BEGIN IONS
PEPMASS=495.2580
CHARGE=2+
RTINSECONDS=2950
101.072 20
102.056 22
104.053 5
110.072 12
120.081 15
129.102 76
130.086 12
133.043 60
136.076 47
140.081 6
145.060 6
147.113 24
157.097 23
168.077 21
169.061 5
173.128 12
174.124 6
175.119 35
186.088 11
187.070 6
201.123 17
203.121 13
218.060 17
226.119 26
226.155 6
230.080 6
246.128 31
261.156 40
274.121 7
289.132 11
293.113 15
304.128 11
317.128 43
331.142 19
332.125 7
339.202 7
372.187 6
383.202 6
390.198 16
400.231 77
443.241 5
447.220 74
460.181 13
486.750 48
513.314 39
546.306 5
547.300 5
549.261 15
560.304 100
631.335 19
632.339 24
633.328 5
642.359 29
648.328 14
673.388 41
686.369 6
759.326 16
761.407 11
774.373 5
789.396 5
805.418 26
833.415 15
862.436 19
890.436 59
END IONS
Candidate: VGC[Carbamidomethyl]IIGEGGK
Probability: 70%
Close rivals: VGC[Carbamidomethyl]ILGEGGK (prob. 25%)
Measured neutral mass: 988.501 Da
What each peak is for the leading candidate:
- y1, 147.113
- y3, 261.156
- y4, 390.198
- y5, 447.220
- y6, 560.304
- y7, 673.388
- y8, 833.415
- y9, 890.436
- b2, 157.097
- b3, 317.128
- y1-NH3, 130.086
- y4-H2O, 372.187
- a2, 129.102
- a3, 289.132
- int GE-H2O, 169.061
- int GE, 187.070
- int GC[Carbamidomethyl], 218.060
- int C[Carbamidomethyl]I-CO, 246.128
- int C[Carbamidomethyl]I, 274.121
- int GC[Carbamidomethyl]I, 331.142
- imm(E), 102.056
- imm(C(cam)), 133.043

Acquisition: Digestion of the proteins employed trypsin. Acquisition was done on Q Exactive.